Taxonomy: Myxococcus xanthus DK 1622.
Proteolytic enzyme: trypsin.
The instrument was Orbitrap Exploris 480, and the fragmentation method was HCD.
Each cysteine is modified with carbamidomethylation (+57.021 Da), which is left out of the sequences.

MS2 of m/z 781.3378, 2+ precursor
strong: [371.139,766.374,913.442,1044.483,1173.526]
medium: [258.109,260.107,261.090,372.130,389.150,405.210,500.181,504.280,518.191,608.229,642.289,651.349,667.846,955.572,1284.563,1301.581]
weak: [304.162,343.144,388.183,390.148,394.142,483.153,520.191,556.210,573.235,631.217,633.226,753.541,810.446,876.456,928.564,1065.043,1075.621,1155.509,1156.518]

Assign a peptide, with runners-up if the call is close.
EMQEMFDFVTER - 0.99

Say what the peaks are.
- 913.44: y7
- 1044.48: y8
- 766.37: y6
- 1173.53: y9
- 371.14: b3-H2O
- 651.35: y5
- 500.18: b4-H2O
- 405.21: y3
- 258.11: internal-QE
- 642.29: y10-H2O++
- 389.15: b3
- 504.28: y4
- 1301.58: y10
- 518.19: b4
- 260.11: internal-MQ
- 1284.56: y10-NH3
- 261.09: b2
- 304.16: y2
- 631.22: b5-H2O
- 1156.52: y9-H2O M+1
- 1155.51: y9-H2O
- 520.19: internal-MQEM
- 394.14: internal-MFD
- 388.18: y3-NH3